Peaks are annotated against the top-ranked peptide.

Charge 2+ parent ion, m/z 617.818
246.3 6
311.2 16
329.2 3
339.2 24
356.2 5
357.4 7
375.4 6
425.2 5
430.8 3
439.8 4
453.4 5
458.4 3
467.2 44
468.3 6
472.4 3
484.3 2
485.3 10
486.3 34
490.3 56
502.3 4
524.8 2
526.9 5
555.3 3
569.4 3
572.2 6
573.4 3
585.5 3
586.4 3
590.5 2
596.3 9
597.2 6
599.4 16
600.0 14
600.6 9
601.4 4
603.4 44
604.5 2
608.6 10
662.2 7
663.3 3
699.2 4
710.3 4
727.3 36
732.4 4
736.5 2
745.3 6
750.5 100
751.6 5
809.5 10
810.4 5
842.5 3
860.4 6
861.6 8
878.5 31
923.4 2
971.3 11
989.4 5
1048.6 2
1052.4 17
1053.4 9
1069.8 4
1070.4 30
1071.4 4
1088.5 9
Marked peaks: y2 = 246.3; y3 = 375.4; y4 = 490.3; y5 = 603.4; y6 = 750.5; y7 = 878.5; y7(2+) = 439.8; y9 = 1048.6; b5 = 485.3; b8 = 860.4; b10 = 1088.5; y4-H2O = 472.4; y6-H2O = 732.4; y7-NH3 = 861.6; b4-H2O = 339.2; b5-H2O = 467.2; b8-H2O = 842.5; a4 = 329.2; prec-H2O(2+) = 608.6; y6 iso1 = 751.6
Call: EGGLQFIDEVK - 99%
Modifications: none | Matched intensity: 53% | Source protein: Elongation factor G (fusA, Q8A474)

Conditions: The sample derives from Bacteroides thetaiotaomicron. Digestion of the proteins employed trypsin. The peptides were measured on LTQ Orbitrap Classic. The fragment scans are low resolution (about ±0.5 m/z).